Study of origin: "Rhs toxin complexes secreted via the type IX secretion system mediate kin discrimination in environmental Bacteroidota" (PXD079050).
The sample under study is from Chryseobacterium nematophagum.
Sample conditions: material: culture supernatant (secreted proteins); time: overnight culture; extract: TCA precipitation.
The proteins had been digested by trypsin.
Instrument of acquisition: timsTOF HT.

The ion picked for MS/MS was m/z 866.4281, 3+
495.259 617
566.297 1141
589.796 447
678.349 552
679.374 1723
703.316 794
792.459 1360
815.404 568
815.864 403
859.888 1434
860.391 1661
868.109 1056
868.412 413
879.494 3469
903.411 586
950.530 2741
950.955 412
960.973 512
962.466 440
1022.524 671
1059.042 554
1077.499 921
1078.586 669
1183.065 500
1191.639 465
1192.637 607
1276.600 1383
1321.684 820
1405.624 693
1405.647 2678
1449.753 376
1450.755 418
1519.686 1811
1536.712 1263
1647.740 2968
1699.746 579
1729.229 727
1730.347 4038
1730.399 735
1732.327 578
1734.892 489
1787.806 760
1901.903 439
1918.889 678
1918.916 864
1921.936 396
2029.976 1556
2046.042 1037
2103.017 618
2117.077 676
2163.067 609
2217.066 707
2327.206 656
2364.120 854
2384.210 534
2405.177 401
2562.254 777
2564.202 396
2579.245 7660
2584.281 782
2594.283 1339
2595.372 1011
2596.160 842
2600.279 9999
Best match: SSFLKDHFDAQENQASILANFSK [very high]
Mods: none
Mass error: +2.6 ppm
Share of listed intensity explained: 46%
Cleavages seen: 17 of 22
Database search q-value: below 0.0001
Protein match: TonB-dependent receptor (D1632_12670, A0A3M7L8W3)
Organism: Chryseobacterium nematophagum
Measured neutral mass: 2596.262 Da
Order not shown by the fragments: S1-L4, K5-D6, S22-K23
Matched peaks: 495.259 (y4), 566.297 (y5 +A), 679.374 (y6 +L), 792.459 (y7 +I), 879.494 (y8 +S), 950.530 (y9 +A), 1078.586 (y10 +Q), 1192.637 (y11 +N), 1321.684 (y12 +E), 1449.753 (y13 +Q), 2163.067 (y19), 678.349 (b6), 815.404 (b7 +H), 962.466 (b8 +F), 1077.499 (b9 +D), 1276.600 (b11 +AQ), 1405.647 (b12 +E), 703.316 (b12²⁺), 1519.686 (b13 +N), 1647.740 (b14 +Q), 859.888 (b15²⁺ +A), 903.411 (b16²⁺ +S), 1918.889 (b17 +I), 2103.017 (b19 +LA), 2217.066 (b20 +N), 2364.120 (b21 +F), 2405.177 (y21-H2O), 815.864 (b14-NH3²⁺), 1787.806 (b16-H2O), 1901.903 (b17-NH3), 950.955 (b17-H2O²⁺), 860.391 (b15²⁺+i), 1450.755 (y13+i)